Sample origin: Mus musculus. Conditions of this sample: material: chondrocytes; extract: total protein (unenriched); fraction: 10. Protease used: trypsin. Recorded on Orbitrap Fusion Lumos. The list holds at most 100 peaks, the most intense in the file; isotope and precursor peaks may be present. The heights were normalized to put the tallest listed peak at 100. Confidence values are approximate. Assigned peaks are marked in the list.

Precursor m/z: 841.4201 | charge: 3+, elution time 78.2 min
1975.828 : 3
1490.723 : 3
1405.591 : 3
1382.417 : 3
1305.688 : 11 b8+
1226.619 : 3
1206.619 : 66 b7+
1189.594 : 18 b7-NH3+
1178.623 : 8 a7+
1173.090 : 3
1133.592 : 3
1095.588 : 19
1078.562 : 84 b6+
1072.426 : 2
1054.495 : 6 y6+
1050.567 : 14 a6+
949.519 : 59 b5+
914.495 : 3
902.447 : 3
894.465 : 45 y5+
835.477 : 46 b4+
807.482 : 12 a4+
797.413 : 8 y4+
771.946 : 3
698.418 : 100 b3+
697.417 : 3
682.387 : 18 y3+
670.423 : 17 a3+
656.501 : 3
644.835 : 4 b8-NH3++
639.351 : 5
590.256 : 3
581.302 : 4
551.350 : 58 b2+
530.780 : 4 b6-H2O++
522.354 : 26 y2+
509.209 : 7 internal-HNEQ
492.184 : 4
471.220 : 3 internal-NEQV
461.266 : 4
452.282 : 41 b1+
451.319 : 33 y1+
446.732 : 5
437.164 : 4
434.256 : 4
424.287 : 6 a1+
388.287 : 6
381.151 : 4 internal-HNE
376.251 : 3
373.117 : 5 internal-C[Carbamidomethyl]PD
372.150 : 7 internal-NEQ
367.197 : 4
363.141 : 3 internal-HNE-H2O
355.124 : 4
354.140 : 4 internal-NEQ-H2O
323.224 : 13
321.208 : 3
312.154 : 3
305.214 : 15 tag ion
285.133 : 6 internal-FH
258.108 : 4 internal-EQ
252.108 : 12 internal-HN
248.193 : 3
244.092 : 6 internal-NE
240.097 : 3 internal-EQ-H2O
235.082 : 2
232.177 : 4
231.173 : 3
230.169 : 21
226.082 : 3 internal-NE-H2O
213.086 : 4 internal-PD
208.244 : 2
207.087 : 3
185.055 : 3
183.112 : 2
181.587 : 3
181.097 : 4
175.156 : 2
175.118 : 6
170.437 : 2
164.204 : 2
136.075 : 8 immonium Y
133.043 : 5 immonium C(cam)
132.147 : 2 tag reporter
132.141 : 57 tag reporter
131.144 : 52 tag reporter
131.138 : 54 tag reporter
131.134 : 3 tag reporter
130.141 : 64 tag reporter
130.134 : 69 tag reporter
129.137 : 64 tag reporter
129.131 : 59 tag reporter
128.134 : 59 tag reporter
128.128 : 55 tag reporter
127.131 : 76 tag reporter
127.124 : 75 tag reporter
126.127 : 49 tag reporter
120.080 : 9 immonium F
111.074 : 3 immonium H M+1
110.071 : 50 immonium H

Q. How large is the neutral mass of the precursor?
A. 2521.238 Da; that is (m/z − 1.00728) times 3.

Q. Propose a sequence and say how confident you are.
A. [TMTpro]-FVFHNEQVYC[Carbamidomethyl]PDC[Carbamidomethyl]AK[TMTpro]
Chance of being right: 0.99

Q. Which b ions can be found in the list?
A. b1, b2, b3, b4, b5, b6, b7 and b8.

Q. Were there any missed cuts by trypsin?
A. No missed sites.